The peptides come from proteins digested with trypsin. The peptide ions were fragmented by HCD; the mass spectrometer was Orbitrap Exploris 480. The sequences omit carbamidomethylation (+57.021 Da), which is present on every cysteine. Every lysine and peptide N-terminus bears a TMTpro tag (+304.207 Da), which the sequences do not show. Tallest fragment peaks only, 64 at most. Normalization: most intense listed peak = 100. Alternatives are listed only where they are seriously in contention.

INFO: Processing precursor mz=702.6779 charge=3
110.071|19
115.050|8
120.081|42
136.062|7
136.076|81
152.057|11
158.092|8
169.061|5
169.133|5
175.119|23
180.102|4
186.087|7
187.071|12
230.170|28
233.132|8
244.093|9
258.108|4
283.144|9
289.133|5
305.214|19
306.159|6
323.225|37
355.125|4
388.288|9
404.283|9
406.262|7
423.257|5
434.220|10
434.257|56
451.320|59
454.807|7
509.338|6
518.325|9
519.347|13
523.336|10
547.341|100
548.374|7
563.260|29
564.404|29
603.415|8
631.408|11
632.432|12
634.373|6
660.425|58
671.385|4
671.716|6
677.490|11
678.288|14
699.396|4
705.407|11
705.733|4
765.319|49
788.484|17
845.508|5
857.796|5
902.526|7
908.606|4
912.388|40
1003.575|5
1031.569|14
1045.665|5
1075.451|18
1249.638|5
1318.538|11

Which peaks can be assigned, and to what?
{"int GG": 115.050, "imm(F)": 120.081, "imm(Y)": 136.076, "y1-NH3": 158.092, "int GE-H2O": 169.061, "y1": 175.119, "int QG": 186.087, "int GE": 187.071, "int GGE": 244.093, "int EQ": 258.108, "y2-NH3": 289.133, "cleaved tag": 305.214, "y2": 306.159, "a1": 406.262, "y3": 434.220, "b1": 434.257, "a2": 519.347, "b2": 547.341, "y4": 563.260, "a3": 632.432, "b3": 660.425, "y5": 678.288, "y6": 765.319, "b4": 788.484, "b5": 845.508, "b6": 902.526, "y7": 912.388, "a7": 1003.575, "b7": 1031.569, "y8": 1075.451, "y11": 1318.538}

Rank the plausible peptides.
  ELIQGGEYFSDEQMR: confident, 99%

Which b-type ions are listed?
b1, b2, b3, b4, b5, b6 and b7.

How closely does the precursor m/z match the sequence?
Calculation gives m/z 702.6759, hence an error of +2.8 ppm.

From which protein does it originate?
Coiled-coil domain-containing protein 97 (CCDC97, Q96F63), residues 164 to 178.

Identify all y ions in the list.
y1, y2, y3, y4, y5, y6, y7, y8 and y11.